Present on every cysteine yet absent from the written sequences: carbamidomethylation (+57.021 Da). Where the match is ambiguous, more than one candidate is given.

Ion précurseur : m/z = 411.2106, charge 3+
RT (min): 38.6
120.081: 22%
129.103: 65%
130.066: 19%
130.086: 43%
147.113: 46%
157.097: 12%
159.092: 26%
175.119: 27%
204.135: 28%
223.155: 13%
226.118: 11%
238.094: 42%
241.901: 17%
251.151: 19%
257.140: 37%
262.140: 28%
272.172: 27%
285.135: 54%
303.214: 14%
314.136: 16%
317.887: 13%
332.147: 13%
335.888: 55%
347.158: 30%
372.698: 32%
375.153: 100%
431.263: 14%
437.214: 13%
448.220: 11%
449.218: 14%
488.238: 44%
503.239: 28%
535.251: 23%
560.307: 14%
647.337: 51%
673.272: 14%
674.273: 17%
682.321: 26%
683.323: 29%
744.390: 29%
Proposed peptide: (carb)-GHHLPSENLGK
Estimated probability: 0.99
Could also be: n/a
Modifications: carbamylation on the N-terminus
Taxon: Homo sapiens
Neutral mass: 1230.610 Da
Order not shown by the fragments: G1-H2, N8-L9
Ions assigned: 375.15 [b3] | 129.10 [y1-18] | 647.34 [y6] | 147.11 [y1] | 488.24 [b4] | 130.09 [y1-17] | 238.09 [b2] | 372.70 [y7^2] | 347.16 [a3] | 744.39 [y7] | 204.14 [y2] | 251.15 [internal-HL] | 314.14 [internal-PSE] | 431.26 [y4] | 560.31 [y5] | 223.16 [internal-HL-28]

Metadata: The sample was obtained from Homo sapiens. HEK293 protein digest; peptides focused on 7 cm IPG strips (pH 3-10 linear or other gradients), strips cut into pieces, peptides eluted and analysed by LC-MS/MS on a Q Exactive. Experimental condition: run type: fraction series; strain: HEK293; material: cells; dose: 250 µg peptide; fraction: 05. Proteins were proteolysed with trypsin. Frag. method: HCD.